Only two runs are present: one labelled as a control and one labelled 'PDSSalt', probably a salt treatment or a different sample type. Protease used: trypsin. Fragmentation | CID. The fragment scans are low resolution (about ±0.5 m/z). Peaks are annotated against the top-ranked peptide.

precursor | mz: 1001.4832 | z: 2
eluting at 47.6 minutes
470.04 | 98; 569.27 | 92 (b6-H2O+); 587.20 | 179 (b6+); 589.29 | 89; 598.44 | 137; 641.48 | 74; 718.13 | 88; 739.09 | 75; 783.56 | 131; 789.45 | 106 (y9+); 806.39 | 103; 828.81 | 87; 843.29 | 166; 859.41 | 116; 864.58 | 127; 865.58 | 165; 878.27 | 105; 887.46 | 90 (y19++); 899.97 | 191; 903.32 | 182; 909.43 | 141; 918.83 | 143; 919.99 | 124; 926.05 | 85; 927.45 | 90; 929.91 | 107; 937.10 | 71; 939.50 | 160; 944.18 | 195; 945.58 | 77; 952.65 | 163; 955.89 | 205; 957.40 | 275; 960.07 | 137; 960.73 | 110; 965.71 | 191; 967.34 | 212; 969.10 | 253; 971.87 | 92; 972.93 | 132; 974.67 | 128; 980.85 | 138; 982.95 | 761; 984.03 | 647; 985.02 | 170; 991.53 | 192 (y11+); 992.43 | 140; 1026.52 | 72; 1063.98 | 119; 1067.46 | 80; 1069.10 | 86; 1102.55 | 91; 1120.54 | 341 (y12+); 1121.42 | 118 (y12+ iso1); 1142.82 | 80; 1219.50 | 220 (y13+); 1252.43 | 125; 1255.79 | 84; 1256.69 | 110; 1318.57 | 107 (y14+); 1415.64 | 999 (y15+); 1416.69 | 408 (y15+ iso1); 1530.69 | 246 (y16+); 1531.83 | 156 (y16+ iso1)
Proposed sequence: VEATADPVVETTADAAAGDAK [0.90]
Molecular formula: C83H136N22O35; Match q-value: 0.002; Precursor neutral mass: 2000.952 Da; Cleavage: one end was not made by the enzyme; Order taken from the database: V1-E2, A3-A5, A13-K21